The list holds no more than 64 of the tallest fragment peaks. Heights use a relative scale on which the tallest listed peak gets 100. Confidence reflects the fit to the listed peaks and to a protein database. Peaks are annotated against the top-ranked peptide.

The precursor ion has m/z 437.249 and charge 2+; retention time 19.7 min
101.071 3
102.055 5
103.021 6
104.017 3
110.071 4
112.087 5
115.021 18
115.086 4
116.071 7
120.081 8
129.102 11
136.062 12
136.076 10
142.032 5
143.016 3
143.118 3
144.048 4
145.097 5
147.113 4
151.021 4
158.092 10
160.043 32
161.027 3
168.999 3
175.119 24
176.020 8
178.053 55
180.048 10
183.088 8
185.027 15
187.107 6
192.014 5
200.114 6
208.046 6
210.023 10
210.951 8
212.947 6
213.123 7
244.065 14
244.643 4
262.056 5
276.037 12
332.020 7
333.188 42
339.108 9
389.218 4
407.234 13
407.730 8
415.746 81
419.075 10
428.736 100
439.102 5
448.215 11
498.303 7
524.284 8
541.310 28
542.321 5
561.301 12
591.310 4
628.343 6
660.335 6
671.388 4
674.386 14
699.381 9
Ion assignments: 112.087 is imm R-NH3; 158.092 is y1-NH3; 175.119 is y1; 200.114 is b1; 333.188 is y3; 428.736 is prec-NH3^2; 448.215 is y4; 524.284 is b4-NH3; 541.310 is b4; 561.301 is y5; 628.343 is b5; 671.388 is a6; 674.386 is y6; 699.381 is b6
Putative peptide: [+43.0058]-RIIDSAR
Confidence: fairly high
Molecular formula: C35H64N14O12 | Monoisotopic mass: 872.4828 Da | Matched intensity: 36% | Cleavages seen: 6 of 6 | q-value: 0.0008 | Taxon: Homo sapiens | Observed mass: 872.483 Da | Order not fixed by the main ion series: none

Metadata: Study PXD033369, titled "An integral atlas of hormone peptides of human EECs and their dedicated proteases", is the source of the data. Species: Homo sapiens. Recorded for this sample: genotype: PCSK1 and PCSK2 double knockout. Protease for the digest: trypsin. Spectra were acquired on Orbitrap Exploris 480.